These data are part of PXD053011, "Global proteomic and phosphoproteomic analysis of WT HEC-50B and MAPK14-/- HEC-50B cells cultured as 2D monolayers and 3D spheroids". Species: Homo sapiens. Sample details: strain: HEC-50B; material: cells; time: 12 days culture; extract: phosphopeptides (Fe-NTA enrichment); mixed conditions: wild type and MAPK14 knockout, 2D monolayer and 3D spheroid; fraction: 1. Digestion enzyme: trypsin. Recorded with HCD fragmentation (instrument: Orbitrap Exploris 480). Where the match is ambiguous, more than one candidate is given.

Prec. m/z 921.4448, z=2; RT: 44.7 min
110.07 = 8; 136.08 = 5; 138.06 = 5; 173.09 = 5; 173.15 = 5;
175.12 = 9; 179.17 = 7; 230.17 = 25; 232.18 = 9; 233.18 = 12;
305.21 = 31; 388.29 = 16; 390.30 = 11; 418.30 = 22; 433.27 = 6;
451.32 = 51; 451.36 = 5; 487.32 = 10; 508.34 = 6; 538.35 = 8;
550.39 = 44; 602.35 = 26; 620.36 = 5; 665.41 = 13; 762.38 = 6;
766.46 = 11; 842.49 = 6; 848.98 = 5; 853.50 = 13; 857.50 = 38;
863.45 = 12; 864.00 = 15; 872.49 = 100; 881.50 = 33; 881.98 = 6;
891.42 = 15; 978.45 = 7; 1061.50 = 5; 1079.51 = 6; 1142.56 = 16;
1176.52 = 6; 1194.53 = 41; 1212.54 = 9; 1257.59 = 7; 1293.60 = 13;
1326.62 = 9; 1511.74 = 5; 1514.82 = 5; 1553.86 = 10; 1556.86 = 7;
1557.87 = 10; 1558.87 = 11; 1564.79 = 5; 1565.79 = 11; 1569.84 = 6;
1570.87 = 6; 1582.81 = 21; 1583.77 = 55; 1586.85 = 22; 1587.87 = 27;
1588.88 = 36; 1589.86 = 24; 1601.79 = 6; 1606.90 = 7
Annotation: {"305.21": "whole tag", "390.30": "a1", "418.30": "b1", "451.32": "y1", "487.32": "b2-98", "550.39": "y2", "602.35": "b3-98", "665.41": "y3", "762.38": "b4-98", "766.46": "y4", "853.50": "y5", "891.42": "b5-98", "978.45": "b6-98", "1079.51": "b7-98", "1142.56": "y7", "1194.53": "b8-98", "1257.59": "y8", "1293.60": "b9-98", "1326.62": "y9-98"}
Potential peptides: {"[+304.2071]-LS[+79.9663]DC[+57.0215]ESTDVK[+304.2071]": 0.99}
Formula: C61[13C]14H127N14[15N]4O30PS
Calculated monoisotopic mass: 1840.8775 Da
Precursor mass error: -1.3 ppm
Matched intensity: 35%
Protein: Probable helicase senataxin (SETX, Q7Z333)